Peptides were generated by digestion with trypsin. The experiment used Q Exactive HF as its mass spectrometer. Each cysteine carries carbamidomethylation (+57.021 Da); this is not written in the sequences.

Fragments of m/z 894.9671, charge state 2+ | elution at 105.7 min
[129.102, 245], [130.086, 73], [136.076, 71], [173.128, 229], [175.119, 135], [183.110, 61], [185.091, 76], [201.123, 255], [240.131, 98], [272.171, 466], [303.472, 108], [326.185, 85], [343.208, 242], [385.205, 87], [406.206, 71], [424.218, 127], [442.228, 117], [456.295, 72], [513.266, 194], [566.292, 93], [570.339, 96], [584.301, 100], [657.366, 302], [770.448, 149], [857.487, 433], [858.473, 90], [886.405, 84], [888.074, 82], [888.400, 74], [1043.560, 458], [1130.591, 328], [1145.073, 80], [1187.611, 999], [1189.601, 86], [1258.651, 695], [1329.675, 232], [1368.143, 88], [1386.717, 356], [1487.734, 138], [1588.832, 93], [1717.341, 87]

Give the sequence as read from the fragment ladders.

Precursor at m/z 894.9671 and 2+, hence neutral mass 1787.920 Da.

y ions read from the C-terminal end; the starting point is water plus a proton (19.018):
y1 175.119: +156.101 = R
y2 272.171: +97.052 = P
y3 343.208: +71.037 = A
y4 456.295: +113.087 = L/I
y5 570.339: +114.044 = N
y6 657.366: +87.027 = S
y7 770.448: +113.082 = L/I
y8 857.487: +87.039 = S
y9 1043.560: +186.073 = W
y10 1130.591: +87.031 = S
y11 1187.611: +57.020 = G
y12 1258.651: +71.040 = A
y13 1329.675: +71.024 = A
y15 1487.734: +158.059 = possibly A + S, or G + T
Step from the last y ion to MH+: 301.19 = an open gap

Reading, N- to C-terminus: <301.19><158.059>AAGSWSLSNLAPR (unresolved stretches are given as masses). L stands for leucine or isoleucine, which have the same mass.

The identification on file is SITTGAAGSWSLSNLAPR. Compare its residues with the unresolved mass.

Gap 301.19 -> SIT (301.164)
Gap 158.059 -> TG (158.069)
Total: 1787.917 Da calculated, 1787.920 Da from the precursor.

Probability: 0.99
Ions assigned: 173.128 is a2 | 175.119 is y1 | 183.110 is b2-H2O | 201.123 is b2 | 272.171 is y2 | 326.185 is y3-NH3 | 343.208 is y3 | 385.205 is b4-H2O | 442.228 is b5-H2O | 456.295 is y4 | 513.266 is b6-H2O | 570.339 is y5 | 584.301 is b7-H2O | 657.366 is y6 | 770.448 is y7 | 857.487 is y8 | 1043.560 is y9 | 1130.591 is y10 | 1187.611 is y11 | 1258.651 is y12 | 1329.675 is y13 | 1386.717 is y14 | 1487.734 is y15 | 1588.832 is y16